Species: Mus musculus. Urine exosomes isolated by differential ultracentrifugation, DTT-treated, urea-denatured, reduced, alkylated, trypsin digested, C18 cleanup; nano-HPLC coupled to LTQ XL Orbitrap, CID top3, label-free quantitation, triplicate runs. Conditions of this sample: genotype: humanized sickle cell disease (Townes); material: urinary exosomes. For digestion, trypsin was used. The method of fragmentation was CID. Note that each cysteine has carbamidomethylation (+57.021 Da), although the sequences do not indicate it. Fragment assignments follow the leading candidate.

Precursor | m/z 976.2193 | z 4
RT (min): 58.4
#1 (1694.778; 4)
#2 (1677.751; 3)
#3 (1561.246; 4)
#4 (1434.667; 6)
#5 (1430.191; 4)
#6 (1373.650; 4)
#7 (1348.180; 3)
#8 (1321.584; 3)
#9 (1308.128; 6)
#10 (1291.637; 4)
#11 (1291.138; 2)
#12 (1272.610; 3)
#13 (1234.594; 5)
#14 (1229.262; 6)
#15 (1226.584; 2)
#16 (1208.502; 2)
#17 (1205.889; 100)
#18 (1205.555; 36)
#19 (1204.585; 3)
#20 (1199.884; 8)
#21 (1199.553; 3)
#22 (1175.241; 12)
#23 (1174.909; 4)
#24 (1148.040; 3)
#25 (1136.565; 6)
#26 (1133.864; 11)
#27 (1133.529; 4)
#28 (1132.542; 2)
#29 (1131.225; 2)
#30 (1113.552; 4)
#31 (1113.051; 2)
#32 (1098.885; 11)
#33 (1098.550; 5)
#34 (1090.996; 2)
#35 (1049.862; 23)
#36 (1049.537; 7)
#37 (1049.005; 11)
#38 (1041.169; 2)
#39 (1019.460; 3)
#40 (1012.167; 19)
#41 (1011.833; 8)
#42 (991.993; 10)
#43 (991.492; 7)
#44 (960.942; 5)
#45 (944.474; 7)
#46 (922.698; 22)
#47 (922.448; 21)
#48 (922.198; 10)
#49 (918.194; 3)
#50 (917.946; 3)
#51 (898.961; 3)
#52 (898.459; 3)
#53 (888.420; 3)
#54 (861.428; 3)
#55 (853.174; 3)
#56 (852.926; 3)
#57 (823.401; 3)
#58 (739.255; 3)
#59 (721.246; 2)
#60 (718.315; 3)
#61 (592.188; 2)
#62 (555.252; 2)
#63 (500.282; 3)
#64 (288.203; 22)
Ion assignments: 288.203: y2, 500.282: y4, 592.188: b5-17, 739.255: b6-17, 823.401: y21(3+), 898.459: y15(2+), 898.961: y15(2+)+i, 922.198: y31(4+), 922.448: y31(4+)+i, 922.698: y31(4+)+2i, 944.474: y24(3+), 960.942: b16(2+), 991.492: y17(2+), 991.993: y17(2+)+i, 1011.833: y26(3+), 1012.167: y26(3+)+i, 1049.005: y18(2+), 1049.537: y27(3+), 1098.550: y28(3+), 1098.885: y28(3+)+i, 1113.051: y19(2+), 1113.552: y19(2+)+i, 1136.565: y29(3+), 1174.909: y30(3+), 1175.241: y30(3+)+i, 1205.555: b31(3+), 1205.889: b31(3+)+i, 1208.502: b10, 1229.262: y31(3+), 1234.594: y21(2+), 1291.138: y22(2+), 1291.637: y22(2+)+i, 1321.584: b11, 1434.667: b12, 1677.751: b14
Ranked matches:
#1 TDYDNFLMAHLINEKDGETFQLMGLYGREPDLR (prob. 0.99)
Bond coverage: 16 of 32